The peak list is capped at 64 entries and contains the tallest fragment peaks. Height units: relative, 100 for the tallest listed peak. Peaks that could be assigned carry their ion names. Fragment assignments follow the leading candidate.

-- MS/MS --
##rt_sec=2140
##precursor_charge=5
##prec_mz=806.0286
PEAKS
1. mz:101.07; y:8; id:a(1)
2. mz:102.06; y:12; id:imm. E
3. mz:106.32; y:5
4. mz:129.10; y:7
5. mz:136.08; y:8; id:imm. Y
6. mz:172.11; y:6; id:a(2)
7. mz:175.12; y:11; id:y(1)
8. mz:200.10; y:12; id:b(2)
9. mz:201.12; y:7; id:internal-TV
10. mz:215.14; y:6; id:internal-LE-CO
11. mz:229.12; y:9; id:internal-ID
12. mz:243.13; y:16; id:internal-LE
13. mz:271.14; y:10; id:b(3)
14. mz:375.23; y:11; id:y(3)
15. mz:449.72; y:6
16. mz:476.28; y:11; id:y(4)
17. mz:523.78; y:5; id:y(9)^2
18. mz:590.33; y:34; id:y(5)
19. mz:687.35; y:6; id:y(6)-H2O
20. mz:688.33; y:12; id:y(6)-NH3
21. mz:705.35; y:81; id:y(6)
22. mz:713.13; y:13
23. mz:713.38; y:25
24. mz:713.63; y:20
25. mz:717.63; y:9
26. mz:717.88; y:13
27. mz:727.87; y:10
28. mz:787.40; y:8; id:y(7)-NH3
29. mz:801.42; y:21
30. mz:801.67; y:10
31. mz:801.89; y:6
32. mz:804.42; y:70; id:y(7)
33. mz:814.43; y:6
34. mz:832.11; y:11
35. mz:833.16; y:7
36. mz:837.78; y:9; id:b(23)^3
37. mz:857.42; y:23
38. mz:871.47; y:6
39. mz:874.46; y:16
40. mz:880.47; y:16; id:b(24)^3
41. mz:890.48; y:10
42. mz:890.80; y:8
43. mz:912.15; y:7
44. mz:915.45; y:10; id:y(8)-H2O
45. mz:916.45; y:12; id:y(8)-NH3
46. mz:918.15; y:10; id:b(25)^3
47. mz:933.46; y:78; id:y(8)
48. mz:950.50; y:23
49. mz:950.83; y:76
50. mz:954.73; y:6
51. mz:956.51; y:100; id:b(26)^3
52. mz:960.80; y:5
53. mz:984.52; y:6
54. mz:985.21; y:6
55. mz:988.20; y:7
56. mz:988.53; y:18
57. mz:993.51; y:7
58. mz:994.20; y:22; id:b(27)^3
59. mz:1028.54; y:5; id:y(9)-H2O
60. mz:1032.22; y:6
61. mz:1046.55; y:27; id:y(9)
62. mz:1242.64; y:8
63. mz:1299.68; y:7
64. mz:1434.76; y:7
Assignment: QAAIDSGKEPIIGVNKYRLEQEAQIDILEVDNTTVR
Estimated confidence: 0.90
Other contenders: nothing close
PTMs: none; Calculated mass: 4025.1069 Da; Mass error: -0.1 ppm; Backbone bonds with an ion: 14 of 35; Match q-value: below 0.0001; From protein: methylmalonyl-CoA mutase (Amuc_1983, B2UNS8); Taxon: Akkermansia muciniphila

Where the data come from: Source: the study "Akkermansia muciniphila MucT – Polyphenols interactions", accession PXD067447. Sample organism: Akkermansia muciniphila ATCC BAA-835. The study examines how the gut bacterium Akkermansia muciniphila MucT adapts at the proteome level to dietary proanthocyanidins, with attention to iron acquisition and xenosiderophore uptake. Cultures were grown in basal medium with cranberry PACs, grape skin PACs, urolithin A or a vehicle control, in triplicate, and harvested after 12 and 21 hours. The peptides come from proteins digested with trypsin. Peptides were fragmented with HCD and the spectra were recorded on Orbitrap Exploris 480.